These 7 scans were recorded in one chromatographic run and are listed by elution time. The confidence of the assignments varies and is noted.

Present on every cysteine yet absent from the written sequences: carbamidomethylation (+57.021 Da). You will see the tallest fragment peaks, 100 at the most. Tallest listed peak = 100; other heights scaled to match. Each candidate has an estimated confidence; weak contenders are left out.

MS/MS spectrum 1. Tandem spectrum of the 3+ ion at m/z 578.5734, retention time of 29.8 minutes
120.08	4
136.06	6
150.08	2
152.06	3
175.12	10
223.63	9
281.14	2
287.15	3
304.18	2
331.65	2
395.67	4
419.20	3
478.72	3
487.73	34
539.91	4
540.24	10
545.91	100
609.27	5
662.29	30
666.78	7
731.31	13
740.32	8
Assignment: FRDQDLAS[Phospho]CDRDR
Reliability: confident, 99%
Mods: phosphorylation on S8 | Molecular formula: C65H105N24O28PS | Monoisotopic mass: 1732.6988 Da | Precursor mass error: -0.3 ppm | Share of listed intensity explained: 86% | Cleavages seen: 6 of 12 | Order not shown by the fragments: F1-R2, Q4-D5, L6-C9, R11-D12
Ions assigned: 175.12 is y1 | 223.63 is y3^2+ | 281.14 is y4^2+ | 304.18 is b2 | 419.20 is b3 | 662.29 is b5 | 331.65 is b5^2+ | 395.67 is y6-H3PO4^2+ | 487.73 is y8-H3PO4^2+ | 609.27 is y10-H3PO4^2+ | 666.78 is y11-H3PO4^2+ | 287.15 is b2-NH3 | 731.31 is b12-H3PO4^2+ | 545.91 is parent-H3PO4^3+ | 120.08 is imm. F

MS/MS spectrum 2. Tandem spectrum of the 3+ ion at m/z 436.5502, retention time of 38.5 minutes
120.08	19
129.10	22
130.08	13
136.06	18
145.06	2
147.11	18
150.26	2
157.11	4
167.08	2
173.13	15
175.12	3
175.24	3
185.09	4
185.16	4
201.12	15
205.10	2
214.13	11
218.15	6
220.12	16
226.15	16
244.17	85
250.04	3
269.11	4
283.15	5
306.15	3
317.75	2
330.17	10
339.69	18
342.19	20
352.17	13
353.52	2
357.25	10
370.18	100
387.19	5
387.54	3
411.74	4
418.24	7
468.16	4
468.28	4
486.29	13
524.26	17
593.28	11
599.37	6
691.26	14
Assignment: RGSS[Phospho]PGSLEIPK
Reliability: likely, 65%
Other possibilities: RGS[Phospho]SPGSLEIPK [unlikely, 35%]
Ions assigned under the best match: 147.11 is y1 | 244.17 is y2 | 357.25 is y3 | 486.29 is y4 | 599.37 is y5 | 214.13 is b2 | 468.16 is b4 | 129.10 is y1-H2O | 130.08 is y1-NH3 | 226.15 is y2-H2O | 468.28 is y4-H2O | 411.74 is y8-H2O^2+ | 283.15 is b3-H2O | 370.18 is b4-H3PO4 | 524.26 is b6-H3PO4 | 691.26 is b7-H2O | 306.15 is b7-H3PO4^2+ | 145.06 is internal GS | 173.13 is internal SL-CO | 201.12 is internal SL | 330.17 is internal SLE | 387.19 is internal GSLE

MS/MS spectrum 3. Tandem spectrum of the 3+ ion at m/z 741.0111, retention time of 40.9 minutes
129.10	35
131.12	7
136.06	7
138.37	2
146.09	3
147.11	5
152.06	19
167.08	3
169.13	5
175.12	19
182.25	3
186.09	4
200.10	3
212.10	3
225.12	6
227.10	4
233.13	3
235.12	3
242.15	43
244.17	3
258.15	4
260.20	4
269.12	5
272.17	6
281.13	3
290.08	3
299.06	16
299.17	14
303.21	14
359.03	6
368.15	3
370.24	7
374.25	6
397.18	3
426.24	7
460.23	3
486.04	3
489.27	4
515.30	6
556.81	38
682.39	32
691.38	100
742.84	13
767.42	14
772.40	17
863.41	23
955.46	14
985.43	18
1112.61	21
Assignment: LQGVGALGQAASDNS[Phospho]GPEDAKR
Reliability: likely, 80%
Other possibilities: LQGVGALGQAAS[Phospho]DNSGPEDAKR [unlikely, 5%]
Ions assigned under the best match: 175.12 is y1 | 303.21 is y2 | 374.25 is y3 | 489.27 is y4 | 772.40 is y7 | 242.15 is b2 | 299.17 is b3 | 955.46 is y9-H3PO4 | 742.84 is y15-H3PO4^2+ | 863.41 is y18-H3PO4^2+ | 225.12 is b2-NH3

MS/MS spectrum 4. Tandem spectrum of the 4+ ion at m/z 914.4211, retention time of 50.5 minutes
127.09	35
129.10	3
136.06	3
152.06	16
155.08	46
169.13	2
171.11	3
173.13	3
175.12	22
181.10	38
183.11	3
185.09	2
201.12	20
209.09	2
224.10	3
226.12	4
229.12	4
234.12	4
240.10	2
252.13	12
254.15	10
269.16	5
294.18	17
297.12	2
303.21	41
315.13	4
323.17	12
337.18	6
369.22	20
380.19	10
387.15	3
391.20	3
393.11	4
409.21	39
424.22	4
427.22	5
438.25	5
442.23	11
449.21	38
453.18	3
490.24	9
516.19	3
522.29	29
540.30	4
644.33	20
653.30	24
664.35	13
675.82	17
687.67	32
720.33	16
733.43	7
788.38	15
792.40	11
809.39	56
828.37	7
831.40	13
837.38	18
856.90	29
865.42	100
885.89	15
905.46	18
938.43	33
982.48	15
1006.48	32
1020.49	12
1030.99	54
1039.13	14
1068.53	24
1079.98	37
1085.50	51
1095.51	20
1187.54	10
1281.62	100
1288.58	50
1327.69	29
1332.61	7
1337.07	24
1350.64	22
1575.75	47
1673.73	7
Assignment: DLPTIPGVTSPSSDEPPMEASQSHLRNS[Phospho]PEDKR
Reliability: possible, 40%
Other possibilities: DLPTIPGVTSPSSDEPPMEAS[Phospho]QSHLRNSPEDKR [unlikely, 25%]; DLPTIPGVTSPSSDEPPMEASQS[Phospho]HLRNSPEDKR [unlikely, 20%]
Ions assigned under the best match: 175.12 is y1 | 303.21 is y2 | 644.33 is y5 | 1079.98 is y18^2+ | 720.33 is y18^3+ | 1039.13 is y28^3+ | 229.12 is b2 | 427.22 is b4 | 540.30 is b5 | 982.48 is y17-H3PO4^2+ | 1030.99 is y18-H3PO4^2+ | 1095.51 is y19-H3PO4^2+ | 1288.58 is y23-H3PO4^2+ | 409.21 is b4-H2O | 522.29 is b5-H2O | 1575.75 is b16-H2O | 201.12 is a2 | 254.15 is internal PGV | 387.15 is internal PSSD | 442.23 is internal PGVTS | 516.19 is internal PSSDE

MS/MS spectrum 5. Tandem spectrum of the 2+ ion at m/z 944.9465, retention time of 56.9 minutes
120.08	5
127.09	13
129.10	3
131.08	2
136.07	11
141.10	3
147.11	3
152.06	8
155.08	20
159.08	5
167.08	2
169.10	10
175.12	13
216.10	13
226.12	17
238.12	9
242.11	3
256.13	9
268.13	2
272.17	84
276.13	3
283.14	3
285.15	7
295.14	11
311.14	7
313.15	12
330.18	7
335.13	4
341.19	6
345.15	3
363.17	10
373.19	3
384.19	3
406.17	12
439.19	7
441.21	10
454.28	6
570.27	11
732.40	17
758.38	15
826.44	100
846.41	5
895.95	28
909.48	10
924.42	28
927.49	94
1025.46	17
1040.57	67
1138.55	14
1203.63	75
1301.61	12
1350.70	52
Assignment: GPASQFYITPSTSLS[Phospho]PR
Reliability: confident, 99%
Mods: phosphorylation on S15 | Molecular formula: C81H126N21O29P | Monoisotopic mass: 1887.8768 Da | Precursor mass error: +0.9 ppm | Share of listed intensity explained: 89% | Cleavages seen: 10 of 16 | Order not shown by the fragments: G1-P2, P10-S15
Ions assigned: 175.12 is y1 | 272.17 is y2 | 924.42 is y8 | 1025.46 is y9 | 1138.55 is y10 | 1301.61 is y11 | 155.08 is b2 | 226.12 is b3 | 313.15 is b4 | 441.21 is b5 | 341.19 is y3-H3PO4 | 454.28 is y4-H3PO4 | 826.44 is y8-H3PO4 | 927.49 is y9-H3PO4 | 1040.57 is y10-H3PO4 | 1203.63 is y11-H3PO4 | 1350.70 is y12-H3PO4 | 295.14 is b4-H2O | 570.27 is b6-H2O | 846.41 is b8-H2O | 127.09 is a2 | 285.15 is a4 | 895.95 is parent-H3PO4^2+ | 131.08 is internal AS-CO | 141.10 is internal PA-CO | 159.08 is internal AS | 169.10 is internal PA | 216.10 is internal SQ | 238.12 is internal PAS-H2O | 256.13 is internal PAS | 276.13 is internal QF | 283.14 is internal FY-CO | 311.14 is internal FY | 345.15 is internal SQF-H2O | 363.17 is internal SQF | 384.19 is internal PASQ | 120.08 is imm. F | 136.07 is imm. Y

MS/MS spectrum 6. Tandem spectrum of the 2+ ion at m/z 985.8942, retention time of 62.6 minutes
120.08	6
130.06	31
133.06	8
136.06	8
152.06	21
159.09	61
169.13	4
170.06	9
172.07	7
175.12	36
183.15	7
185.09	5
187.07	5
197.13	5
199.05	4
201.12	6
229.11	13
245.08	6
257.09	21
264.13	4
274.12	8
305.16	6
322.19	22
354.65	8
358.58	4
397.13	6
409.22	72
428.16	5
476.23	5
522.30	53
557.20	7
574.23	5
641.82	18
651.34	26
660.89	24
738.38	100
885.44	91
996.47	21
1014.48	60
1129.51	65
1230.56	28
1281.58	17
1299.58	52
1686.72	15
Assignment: WSGNES[Phospho]TDEFSELSFR
Reliability: confident, 98%
Mods: phosphorylation on S6 | Molecular formula: C82H116N21O34P | Monoisotopic mass: 1969.7731 Da | Precursor mass error: +0.4 ppm | Share of listed intensity explained: 77% | Cleavages seen: 12 of 15 | Order not shown by the fragments: W1-S2, G3-E5
Ions assigned: 175.12 is y1 | 322.19 is y2 | 409.22 is y3 | 522.30 is y4 | 651.34 is y5 | 738.38 is y6 | 885.44 is y7 | 1014.48 is y8 | 1129.51 is y9 | 1230.56 is y10 | 274.12 is b2 | 574.23 is b5 | 305.16 is y2-NH3 | 996.47 is y8-H2O | 1299.58 is y11-H3PO4 | 1686.72 is y15-H3PO4 | 428.16 is b4-NH3 | 557.20 is b5-NH3 | 172.07 is internal GN | 201.12 is internal LS | 245.08 is internal DE | 120.08 is imm. F | 159.09 is imm. W

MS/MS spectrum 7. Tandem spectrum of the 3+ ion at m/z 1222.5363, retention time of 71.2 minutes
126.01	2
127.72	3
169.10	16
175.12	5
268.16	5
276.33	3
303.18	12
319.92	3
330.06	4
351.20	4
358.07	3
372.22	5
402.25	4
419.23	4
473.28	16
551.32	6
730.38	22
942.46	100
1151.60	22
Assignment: GPSPLVTMTPAVPAVT[Phospho]PVDEESS[Phospho]DGEPDQEAVQR
Reliability: unlikely, 25%
Other possibilities: GPSPLVTMTPAVPAVT[Phospho]PVDEES[Phospho]SDGEPDQEAVQR [unlikely, 15%]; GPSPLVTMTPAVPAVTPVDEES[Phospho]S[Phospho]DGEPDQEAVQR [unlikely, 10%]
Ions assigned under the best match: 175.12 is y1 | 303.18 is y2 | 402.25 is y3 | 473.28 is y4 | 730.38 is y6 | 942.46 is y8 | 551.32 is b6 | 1151.60 is b12 | 169.10 is internal PA | 268.16 is internal PAV

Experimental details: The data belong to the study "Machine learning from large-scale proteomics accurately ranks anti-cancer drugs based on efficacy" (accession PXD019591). The sample originates from Homo sapiens. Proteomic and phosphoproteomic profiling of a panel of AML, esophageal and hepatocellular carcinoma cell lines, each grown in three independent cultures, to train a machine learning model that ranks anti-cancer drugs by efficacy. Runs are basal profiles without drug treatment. Sample details: material: cancer cell line. The protein sample was treated with trypsin for digestion. Tandem mass spectra were obtained on Q Exactive Plus.